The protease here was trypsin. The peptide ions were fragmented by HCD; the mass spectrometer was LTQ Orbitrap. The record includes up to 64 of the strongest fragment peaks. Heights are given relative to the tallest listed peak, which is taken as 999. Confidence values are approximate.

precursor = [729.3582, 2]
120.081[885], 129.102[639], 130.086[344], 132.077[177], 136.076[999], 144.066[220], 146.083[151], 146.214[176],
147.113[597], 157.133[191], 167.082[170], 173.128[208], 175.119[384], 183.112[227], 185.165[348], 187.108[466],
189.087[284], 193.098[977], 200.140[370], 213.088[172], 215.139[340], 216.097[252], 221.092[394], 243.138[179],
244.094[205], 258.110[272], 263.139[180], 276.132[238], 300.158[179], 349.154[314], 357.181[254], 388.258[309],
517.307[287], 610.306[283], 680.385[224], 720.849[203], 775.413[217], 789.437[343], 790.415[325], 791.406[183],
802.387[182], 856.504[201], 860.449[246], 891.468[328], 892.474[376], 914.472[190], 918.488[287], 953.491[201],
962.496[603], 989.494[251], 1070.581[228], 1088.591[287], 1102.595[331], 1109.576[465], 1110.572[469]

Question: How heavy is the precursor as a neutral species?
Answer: The expression (m/z − 1.00728) × 2 evaluates to 1456.702 Da.

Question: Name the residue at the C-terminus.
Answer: K, that is, lysine.

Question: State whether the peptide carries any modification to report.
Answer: Yes, list carbamidomethylation on C7.

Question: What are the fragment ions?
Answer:
147.113 → y1 +K
388.258 → y4 +GAL
517.307 → y5 +E
790.415 → y7 +C[Carbamidomethyl]L
891.468 → y8 +T
962.496 → y9 +A
1109.576 → y10 +F
221.092 → b2 +GY
349.154 → b3 +Q
129.102 → y1-H2O
130.086 → y1-NH3
610.306 → y11-H2O 2+
193.098 → a2
720.849 → precursor-NH3 2+
215.139 → internal LE-CO
243.138 → internal LE
258.110 → internal EGA
300.158 → internal LEG
120.081 → imm(F)
136.076 → imm(Y)
1110.572 → y10 isotope

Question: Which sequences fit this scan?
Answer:
1. GYQFATC[Carbamidomethyl]LEGALK: high, 99%

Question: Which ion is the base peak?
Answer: The signal at m/z 136.076 corresponds to imm(Y), namely the immonium ion of tyrosine.

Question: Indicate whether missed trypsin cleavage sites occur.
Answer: None were missed.

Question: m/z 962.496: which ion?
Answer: The signal at m/z 962.496 is annotated y9: the last 9 residues (ATCLEGALK), charge 1+.